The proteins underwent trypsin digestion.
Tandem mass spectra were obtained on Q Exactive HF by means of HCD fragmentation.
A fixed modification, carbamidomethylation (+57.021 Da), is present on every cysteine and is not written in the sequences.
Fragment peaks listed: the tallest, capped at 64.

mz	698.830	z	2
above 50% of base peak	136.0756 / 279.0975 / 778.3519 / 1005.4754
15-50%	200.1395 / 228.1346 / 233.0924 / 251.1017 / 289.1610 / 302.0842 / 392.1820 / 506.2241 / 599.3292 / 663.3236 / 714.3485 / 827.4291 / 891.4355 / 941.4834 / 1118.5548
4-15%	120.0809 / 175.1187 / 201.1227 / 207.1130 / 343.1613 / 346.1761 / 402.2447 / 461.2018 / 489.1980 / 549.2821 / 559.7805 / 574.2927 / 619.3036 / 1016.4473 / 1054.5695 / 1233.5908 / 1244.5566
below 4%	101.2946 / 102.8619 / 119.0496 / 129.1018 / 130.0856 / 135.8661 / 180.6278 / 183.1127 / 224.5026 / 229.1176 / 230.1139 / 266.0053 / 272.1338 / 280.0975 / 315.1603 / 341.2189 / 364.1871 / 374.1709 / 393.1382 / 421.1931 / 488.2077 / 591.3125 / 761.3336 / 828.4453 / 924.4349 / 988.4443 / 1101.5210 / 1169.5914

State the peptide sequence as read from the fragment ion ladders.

The neutral mass is 1395.645 Da for the 2+ precursor at m/z 698.830.

y ions: C-terminus first, starting mass water plus a proton (19.018):
y1 175.1187: +156.1009 = R
y2 289.1610: +114.0423 = N
y3 402.2447: +113.0837 = L/I
y4 549.2821: +147.0374 = M(+15.99)
y5 663.3236: +114.0415 = N
y6 778.3519: +115.0283 = D
y7 891.4355: +113.0836 = L/I
y8 1005.4754: +114.0399 = N
y9 1118.5548: +113.0794 = L/I
y10 1233.5908: +115.0360 = D
Gap between the last y ion and the whole peptide (MH+): 163.06 = Y

Stepping through the b ions from the N-terminus, beginning from a proton (1.007):
b2 279.0975: +278.0902 = a gap consistent with D + Y, or F + M, or M + M(+15.99)
b3 392.1820: +113.0845 = L/I
b4 506.2241: +114.0421 = N
b5 619.3036: +113.0795 = L/I

Sequence matched: YDINIDNM[Oxidation]INR (theoretical mass 1395.645 Da). The mass differences alone cannot distinguish L from I.

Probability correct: 0.99
Matched peaks: 778.35 -> y6, 279.10 -> b2, 136.08 -> immonium Y, 1005.48 -> y8, 228.13 -> int(IN), 891.44 -> y7, 714.35 -> y6-CH4SO, 941.48 -> y8-CH4SO, 663.32 -> y5, 251.10 -> a2, 506.22 -> b4, 289.16 -> y2, 392.18 -> b3, 1118.55 -> y9, 599.33 -> y5-CH4SO, 200.14 -> int(IN-CO), 175.12 -> y1, 343.16 -> int(DIN), 402.24 -> y3, 619.30 -> b5, 489.20 -> b4-NH3, 1233.59 -> y10, 201.12 -> int(DI-CO), 549.28 -> y4, 1054.57 -> y9-CH4SO, 559.78 -> y9^2, 761.33 -> y6-NH3, 591.31 -> a5, 1169.59 -> y10-CH4SO, 988.44 -> y8-NH3, 341.22 -> int(INI), 374.17 -> b3-H2O, 229.12 -> int(DI), 1101.52 -> y9-NH3, 488.21 -> b4-H2O, 364.19 -> a3, 272.13 -> y2-NH3